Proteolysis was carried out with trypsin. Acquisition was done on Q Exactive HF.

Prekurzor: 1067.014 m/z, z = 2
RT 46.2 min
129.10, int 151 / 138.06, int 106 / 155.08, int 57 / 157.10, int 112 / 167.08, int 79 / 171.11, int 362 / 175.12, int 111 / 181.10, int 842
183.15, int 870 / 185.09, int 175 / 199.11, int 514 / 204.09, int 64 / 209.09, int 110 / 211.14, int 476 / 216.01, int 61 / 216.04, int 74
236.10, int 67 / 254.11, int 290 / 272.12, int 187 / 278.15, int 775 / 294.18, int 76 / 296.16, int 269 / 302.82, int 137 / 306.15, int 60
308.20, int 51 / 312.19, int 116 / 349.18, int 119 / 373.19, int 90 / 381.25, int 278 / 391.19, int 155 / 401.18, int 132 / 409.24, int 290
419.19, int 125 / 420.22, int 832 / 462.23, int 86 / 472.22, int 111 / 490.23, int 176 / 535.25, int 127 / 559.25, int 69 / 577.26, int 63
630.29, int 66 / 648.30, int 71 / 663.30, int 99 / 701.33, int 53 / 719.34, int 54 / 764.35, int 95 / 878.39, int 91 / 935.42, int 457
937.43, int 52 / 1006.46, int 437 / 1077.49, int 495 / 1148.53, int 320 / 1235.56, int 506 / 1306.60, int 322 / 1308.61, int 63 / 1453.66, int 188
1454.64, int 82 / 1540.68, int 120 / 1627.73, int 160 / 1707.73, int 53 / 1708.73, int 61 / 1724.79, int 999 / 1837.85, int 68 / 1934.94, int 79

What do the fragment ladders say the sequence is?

The 2+ precursor ion, m/z 1067.014, has neutral mass 2132.013 Da.

Stepping through the y ions from the C-terminus, beginning from water plus a proton (19.018):
y1 175.12: +156.10 = R
y3 349.18: +174.06 = a gap that may be A + C, or S + S (this step gives no order)
y4 420.22: +71.04 = A
y5 535.25: +115.03 = D
y6 663.30: +128.05 = Q
y7 764.35: +101.05 = T
y8 878.39: +114.04 = N
y9 935.42: +57.03 = G
y10 1006.46: +71.04 = A
y11 1077.49: +71.03 = A
y12 1148.53: +71.04 = A
y13 1235.56: +87.03 = S
y14 1306.60: +71.04 = A
y15 1453.66: +147.06 = F
y16 1540.68: +87.02 = S
y17 1627.73: +87.05 = S
y18 1724.79: +97.06 = P
From the last y ion to the whole peptide (MH+): 408.23 = an open gap

b series (read from the N-terminus; start 1.007, a proton):
b2 199.11: +198.10 = a gap that may be P + T (this step gives no order)
b3 296.16: +97.05 = P
b4 409.24: +113.08 = L/I

From these steps alone: [198.10]PLPSSFASAAAGNTQDA[174.06]R. Each L may be isoleucine.

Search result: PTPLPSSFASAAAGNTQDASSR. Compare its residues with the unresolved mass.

198.10: PT, 198.100 by calculation
174.06: SS, 174.064 by calculation
Calculated mass 2132.013 Da; observed 2132.013 Da.

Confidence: secure, 99%
Interpreted peaks: 157.10 int PS-CO, 167.08 int PS-H2O, 171.11 a2, 175.12 y1, 181.10 b2-H2O, 183.15 int PL-CO, 185.09 int PS, 199.11 b2, 211.14 int PL, 254.11 int PSS-H2O, 272.12 int PSS, 278.15 b3-H2O, 294.18 int TPL-H2O, 296.16 b3, 306.15 int SFA, 308.20 int PLP, 312.19 int TPL, 349.18 y3, 381.25 a4, 409.24 b4, 419.19 int PSSF, 420.22 y4, 490.23 int PSSFA, 535.25 y5, 577.26 int PSSFAS, 663.30 y6, 764.35 y7, 878.39 y8, 935.42 y9, 1006.46 y10, 1077.49 y11, 1148.53 y12, 1235.56 y13, 1306.60 y14, 1453.66 y15, 1540.68 y16, 1627.73 y17, 1724.79 y18, 1837.85 y19